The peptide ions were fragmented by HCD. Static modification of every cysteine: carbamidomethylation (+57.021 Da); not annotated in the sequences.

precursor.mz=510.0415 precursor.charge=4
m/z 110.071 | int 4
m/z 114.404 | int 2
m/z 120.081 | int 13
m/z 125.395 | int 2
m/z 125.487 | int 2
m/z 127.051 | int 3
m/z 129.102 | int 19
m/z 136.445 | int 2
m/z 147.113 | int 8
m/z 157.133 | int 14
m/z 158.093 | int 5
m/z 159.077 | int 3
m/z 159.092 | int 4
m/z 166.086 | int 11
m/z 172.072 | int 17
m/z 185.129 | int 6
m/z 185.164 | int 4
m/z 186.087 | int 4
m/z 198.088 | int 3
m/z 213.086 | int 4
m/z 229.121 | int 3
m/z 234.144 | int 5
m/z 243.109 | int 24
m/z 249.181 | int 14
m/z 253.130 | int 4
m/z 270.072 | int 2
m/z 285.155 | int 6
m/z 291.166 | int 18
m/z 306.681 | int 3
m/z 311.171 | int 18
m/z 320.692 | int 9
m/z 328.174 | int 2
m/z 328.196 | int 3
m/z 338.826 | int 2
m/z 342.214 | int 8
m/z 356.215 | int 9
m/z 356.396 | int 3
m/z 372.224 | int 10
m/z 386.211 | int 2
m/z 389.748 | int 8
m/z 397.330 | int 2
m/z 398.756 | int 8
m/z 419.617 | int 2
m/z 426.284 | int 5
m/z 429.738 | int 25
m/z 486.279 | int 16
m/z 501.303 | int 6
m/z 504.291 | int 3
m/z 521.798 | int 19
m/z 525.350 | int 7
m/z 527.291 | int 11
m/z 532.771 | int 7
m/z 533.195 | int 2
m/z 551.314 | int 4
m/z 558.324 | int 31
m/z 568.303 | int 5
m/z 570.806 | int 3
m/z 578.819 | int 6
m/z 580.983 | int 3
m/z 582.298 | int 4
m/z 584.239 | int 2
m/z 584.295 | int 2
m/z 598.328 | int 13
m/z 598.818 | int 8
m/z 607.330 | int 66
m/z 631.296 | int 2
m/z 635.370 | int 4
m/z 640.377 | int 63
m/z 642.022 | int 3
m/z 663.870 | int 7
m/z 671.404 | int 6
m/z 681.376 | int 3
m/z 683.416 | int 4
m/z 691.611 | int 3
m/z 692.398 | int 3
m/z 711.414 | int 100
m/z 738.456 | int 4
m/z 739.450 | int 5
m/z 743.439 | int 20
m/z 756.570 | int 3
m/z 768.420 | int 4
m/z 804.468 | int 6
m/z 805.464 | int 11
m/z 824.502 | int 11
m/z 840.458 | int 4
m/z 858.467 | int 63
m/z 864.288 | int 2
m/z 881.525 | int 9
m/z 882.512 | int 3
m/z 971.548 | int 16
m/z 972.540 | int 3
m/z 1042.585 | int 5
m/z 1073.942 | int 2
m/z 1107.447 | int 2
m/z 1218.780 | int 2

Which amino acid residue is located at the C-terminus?
K (lysine).

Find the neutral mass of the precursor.
The calculation (m/z − 1.00728) × 4 returns 2036.137 Da.

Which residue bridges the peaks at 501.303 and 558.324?
Between the peaks lies a gap of 57.021, matching glycine (G), for which the residue mass is 57.021.

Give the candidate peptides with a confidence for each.
LGRVVDALGNAIDGKGPIGSK
Confidence in the match: confident, 99%

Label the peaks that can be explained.
ion	m/z
y1 +K	147.113
y2 +S	234.144
y3 +G	291.166
y5 +PI	501.303
y6 +G	558.324
y8 +GK	743.439
y8²⁺	372.224
y9 +D	858.467
y9²⁺	429.738
y10 +I	971.548
y10²⁺	486.279
y11 +A	1042.585
y11²⁺	521.798
y12²⁺ +N	578.819
y12³⁺	386.211
y13²⁺ +G	607.330
y14²⁺ +L	663.870
y20³⁺	642.022
b4	426.284
b5 +V	525.350
b6 +D	640.377
b6²⁺	320.692
b7 +A	711.414
b8 +L	824.502
b9 +G	881.525
y1-H2O	129.102
y9-H2O	840.458
y13-H2O²⁺	598.328
y13-NH3²⁺	598.818
a7	683.416
int(AL-CO)	157.133
int(NA-CO)	158.093
int(GN)	172.072
int(AL)	185.129
int(NA)	186.087
int(GNA)	243.109
int(LGN)	285.155